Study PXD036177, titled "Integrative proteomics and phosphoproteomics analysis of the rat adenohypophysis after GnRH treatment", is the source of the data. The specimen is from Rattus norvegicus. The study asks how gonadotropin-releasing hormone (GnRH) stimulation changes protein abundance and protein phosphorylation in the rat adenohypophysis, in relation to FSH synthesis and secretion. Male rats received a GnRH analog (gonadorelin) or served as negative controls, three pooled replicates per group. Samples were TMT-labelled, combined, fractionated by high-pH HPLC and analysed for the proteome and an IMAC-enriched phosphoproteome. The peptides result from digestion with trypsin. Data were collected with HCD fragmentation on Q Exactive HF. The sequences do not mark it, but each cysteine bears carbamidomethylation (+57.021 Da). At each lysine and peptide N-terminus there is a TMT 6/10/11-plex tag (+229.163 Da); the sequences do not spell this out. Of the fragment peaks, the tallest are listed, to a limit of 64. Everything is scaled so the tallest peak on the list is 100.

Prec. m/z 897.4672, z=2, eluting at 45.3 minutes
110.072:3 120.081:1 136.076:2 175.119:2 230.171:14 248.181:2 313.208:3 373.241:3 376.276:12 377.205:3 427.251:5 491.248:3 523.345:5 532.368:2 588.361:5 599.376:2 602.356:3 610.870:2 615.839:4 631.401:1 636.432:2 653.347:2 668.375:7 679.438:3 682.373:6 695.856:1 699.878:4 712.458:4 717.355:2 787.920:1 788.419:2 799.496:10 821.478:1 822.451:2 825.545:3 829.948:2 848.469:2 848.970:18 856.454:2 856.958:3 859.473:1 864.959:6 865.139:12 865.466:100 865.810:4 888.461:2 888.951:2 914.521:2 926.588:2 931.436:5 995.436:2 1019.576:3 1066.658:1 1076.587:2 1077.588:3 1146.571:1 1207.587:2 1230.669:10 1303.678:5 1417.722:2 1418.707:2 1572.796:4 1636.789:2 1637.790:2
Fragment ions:
120.081 immonium F
136.076 immonium Y
230.171 intact tag
376.276 y1
377.205 b1
427.251 b2-CH4SO
491.248 b2
523.345 y2
636.432 y3
653.347 b4-CH4SO
717.355 b4
799.496 y4
865.466 p-CH4SO++
888.461 p-H2O++
888.951 p-NH3++
914.521 y5
931.436 b6-CH4SO
995.436 b6
1077.588 y6
1207.587 b8-CH4SO
1303.678 y8
1417.722 y9
Call: M[+15.9949]NPEYDYLFK
Match probability: 99%
Mods: oxidation on M1
Calculated monoisotopic mass: 1792.9112 Da
Precursor mass error: +4.8 ppm
Precursor neutral mass: 1792.920 Da
Order not fixed by the main ion series: P3-E4